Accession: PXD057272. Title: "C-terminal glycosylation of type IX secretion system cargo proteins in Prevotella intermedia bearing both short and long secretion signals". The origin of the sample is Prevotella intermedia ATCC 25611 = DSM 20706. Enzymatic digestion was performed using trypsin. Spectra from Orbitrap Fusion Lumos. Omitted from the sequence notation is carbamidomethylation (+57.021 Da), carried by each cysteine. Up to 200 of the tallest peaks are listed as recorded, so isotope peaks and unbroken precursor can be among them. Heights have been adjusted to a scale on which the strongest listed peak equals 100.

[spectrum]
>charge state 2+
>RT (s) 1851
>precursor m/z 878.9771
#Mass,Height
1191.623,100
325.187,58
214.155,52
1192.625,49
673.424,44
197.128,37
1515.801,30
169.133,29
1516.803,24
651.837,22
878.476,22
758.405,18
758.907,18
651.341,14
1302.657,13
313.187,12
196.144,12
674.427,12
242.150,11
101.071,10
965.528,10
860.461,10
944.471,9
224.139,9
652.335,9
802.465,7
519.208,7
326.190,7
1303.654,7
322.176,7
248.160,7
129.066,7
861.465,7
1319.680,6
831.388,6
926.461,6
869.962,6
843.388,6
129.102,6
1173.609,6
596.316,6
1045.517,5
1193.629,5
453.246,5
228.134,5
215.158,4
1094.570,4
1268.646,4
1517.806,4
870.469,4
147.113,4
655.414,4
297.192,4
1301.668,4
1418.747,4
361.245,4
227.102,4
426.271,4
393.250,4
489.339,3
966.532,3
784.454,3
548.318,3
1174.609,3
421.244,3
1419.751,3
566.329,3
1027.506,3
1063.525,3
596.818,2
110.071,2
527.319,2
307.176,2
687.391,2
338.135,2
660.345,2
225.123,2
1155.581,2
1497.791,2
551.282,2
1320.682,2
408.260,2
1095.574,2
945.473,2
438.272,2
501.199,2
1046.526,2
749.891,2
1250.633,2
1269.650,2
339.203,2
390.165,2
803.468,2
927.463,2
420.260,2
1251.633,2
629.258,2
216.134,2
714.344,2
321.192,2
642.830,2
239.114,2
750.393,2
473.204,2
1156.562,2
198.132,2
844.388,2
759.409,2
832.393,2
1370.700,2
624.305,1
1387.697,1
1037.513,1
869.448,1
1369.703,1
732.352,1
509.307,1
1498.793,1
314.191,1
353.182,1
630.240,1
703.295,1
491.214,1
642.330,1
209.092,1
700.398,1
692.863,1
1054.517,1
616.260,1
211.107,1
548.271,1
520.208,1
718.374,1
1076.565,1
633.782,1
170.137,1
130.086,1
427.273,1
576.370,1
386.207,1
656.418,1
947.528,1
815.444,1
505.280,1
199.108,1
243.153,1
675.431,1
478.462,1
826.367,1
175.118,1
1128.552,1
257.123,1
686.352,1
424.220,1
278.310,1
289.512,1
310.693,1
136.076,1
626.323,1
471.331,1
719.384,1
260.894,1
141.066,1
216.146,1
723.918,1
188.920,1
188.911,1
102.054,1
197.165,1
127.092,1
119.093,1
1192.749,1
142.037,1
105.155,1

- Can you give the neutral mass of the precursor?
  Result 1755.940 Da; calc: (m/z − 1.00728) × 2.

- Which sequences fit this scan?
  {"QIPVQPEYEPSKLTK": "99%"}

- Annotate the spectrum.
  147.113 [y1]; 248.160 [y2]; 361.245 [y3]; 489.339 [y4]; 576.370 [y5]; 673.424 [y6]; 802.465 [y7]; 965.528 [y8]; 1094.570 [y9]; 1191.623 [y10]; 596.316 [y10++]; 1319.680 [y11]; 660.345 [y11++]; 1418.747 [y12]; 1515.801 [y13]; 758.405 [y13++]; 242.150 [b2]; 339.203 [b3]; 438.272 [b4]; 566.329 [b5]; 129.102 [y1-H2O]; 130.086 [y1-NH3]; 471.331 [y4-H2O]; 655.414 [y6-H2O]; 784.454 [y7-H2O]; 1076.565 [y9-H2O]; 1173.609 [y10-H2O]; 1301.668 [y11-H2O]; 1302.657 [y11-NH3]; 651.341 [y11-H2O++]; 651.837 [y11-NH3++]; 1497.791 [y13-H2O]; 749.891 [y13-NH3++]; 224.139 [b2-H2O]; 225.123 [b2-NH3]; 321.192 [b3-H2O]; 322.176 [b3-NH3]; 420.260 [b4-H2O]; 421.244 [b4-NH3]; 548.318 [b5-H2O]; 101.071 [a1]; 214.155 [a2]; 169.133 [int PV-CO]; 197.128 [int PV]; 199.108 [int PE-CO]; 209.092 [int PE-H2O]; 216.134 [int SK]; 227.102 [int PE]; 228.134 [int VQ]; 313.187 [int PSK]; 325.187 [int PVQ]; 390.165 [int PEY]; 426.271 [int PSKL]; 519.208 [int PEYE]; 527.319 [int PSKLT]; 551.282 [int PVQPE]; 616.260 [int PEYEP]; 703.295 [int PEYEPS]; 714.344 [int PVQPEY]; 102.054 [imm(E)]; 136.076 [imm(Y)]; 170.137 [int PV-CO isotope]; 198.132 [int PV isotope]; 215.158 [a2 isotope]; 243.153 [b2 isotope]; 314.191 [int PSK isotope]; 326.190 [int PVQ isotope]; 427.273 [int PSKL isotope]; 520.208 [int PEYE isotope]; 596.818 [y10++ isotope]; 652.335 [y11-NH3++ isotope]; 656.418 [y6-H2O isotope]; 674.427 [y6 isotope]; 675.431 [y6 2nd isotope]; 750.393 [y13-NH3++ isotope]; 758.907 [y13++ isotope]; 759.409 [y13++ 2nd isotope]; 803.468 [y7 isotope]; 966.532 [y8 isotope]; 1095.574 [y9 isotope]; 1174.609 [y10-H2O isotope]; 1192.625 [y10 isotope]; 1193.629 [y10 2nd isotope]; 1303.654 [y11-NH3 isotope]; 1320.682 [y11 isotope]; 1419.751 [y12 isotope]; 1498.793 [y13-H2O isotope]; 1516.803 [y13 isotope]; 1517.806 [y13 2nd isotope]

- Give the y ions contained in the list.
  y1, y2, y3, y4, y5, y6, y7, y8, y9, y10, y11, y12 and y13.